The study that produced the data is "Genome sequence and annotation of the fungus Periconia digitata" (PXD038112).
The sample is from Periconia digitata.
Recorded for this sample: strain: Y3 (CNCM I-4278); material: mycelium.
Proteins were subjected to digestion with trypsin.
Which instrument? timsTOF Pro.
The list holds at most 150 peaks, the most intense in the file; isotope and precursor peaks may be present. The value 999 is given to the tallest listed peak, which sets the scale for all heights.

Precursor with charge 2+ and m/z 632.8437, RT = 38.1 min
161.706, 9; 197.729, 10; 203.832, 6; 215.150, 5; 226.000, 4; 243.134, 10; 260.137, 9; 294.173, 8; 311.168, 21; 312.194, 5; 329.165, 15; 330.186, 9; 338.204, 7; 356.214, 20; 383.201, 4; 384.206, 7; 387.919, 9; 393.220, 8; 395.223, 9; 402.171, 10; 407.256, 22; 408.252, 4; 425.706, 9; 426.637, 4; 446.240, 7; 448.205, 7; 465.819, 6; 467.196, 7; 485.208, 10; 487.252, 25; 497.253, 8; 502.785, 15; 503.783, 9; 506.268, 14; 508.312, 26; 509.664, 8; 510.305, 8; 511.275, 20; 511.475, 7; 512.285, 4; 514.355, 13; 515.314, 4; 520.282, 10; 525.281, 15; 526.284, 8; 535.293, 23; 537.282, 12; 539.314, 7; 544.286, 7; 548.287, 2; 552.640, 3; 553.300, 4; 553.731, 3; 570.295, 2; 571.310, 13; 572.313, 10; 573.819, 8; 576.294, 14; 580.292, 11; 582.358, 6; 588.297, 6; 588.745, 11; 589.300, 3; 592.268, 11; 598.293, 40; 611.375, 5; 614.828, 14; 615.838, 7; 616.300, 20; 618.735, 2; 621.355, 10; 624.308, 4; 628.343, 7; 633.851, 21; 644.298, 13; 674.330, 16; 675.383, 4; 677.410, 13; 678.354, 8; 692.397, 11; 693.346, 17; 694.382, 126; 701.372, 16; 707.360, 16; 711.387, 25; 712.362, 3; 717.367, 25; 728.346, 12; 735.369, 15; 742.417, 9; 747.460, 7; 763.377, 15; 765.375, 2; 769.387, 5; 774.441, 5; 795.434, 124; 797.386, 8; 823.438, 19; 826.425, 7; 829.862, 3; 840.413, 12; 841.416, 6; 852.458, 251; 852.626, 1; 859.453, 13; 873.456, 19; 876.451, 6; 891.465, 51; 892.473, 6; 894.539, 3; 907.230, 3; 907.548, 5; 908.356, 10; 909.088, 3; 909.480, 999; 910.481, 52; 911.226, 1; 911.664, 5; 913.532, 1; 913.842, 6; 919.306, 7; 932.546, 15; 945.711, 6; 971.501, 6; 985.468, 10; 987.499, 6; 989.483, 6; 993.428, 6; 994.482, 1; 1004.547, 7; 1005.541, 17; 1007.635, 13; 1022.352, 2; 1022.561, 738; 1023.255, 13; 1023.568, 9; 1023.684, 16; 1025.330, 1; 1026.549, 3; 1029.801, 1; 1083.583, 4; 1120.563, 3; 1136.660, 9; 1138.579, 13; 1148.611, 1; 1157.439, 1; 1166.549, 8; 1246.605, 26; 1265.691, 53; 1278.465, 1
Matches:
1) ELLGGTWTLFK, 0.99
Mods: none | Calculated monoisotopic mass: 1263.6863 Da | Error: -10.6 ppm | Bonds covered: 8 of 10 | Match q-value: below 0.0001 | Source protein: Flavin-containing monooxygenase (PDIGIT_LOCUS11102, A0A9W4UNN0) | Organism: Periconia digitata | Residues whose order the peaks leave open: E1-L2, F10-K11
Interpreted peaks: y8+ = 909.480; y9+ = 1022.561; y7+ = 852.458; y5+ = 694.382; y6+ = 795.434; y8+ isotope = 910.481; y8-H2O+ = 891.465; y4+ = 508.312; y3+ = 407.256; b3+ = 356.214; y9-NH3+ = 1005.541; y9-H2O++ = 502.785; b6+ = 571.310; b8-H2O+ = 840.413; b6+ isotope = 572.313; b2+ = 243.134; b4-H2O+ = 395.223; y9+ isotope = 1023.568; b3-H2O+ = 338.204; y9-H2O+ = 1004.547; y8-H2O++ = 446.240; b9+ = 971.501; b8-H2O+ isotope = 841.416; y8-H2O+ isotope = 892.473; b6-H2O+ = 553.300; internal WTLF = 548.287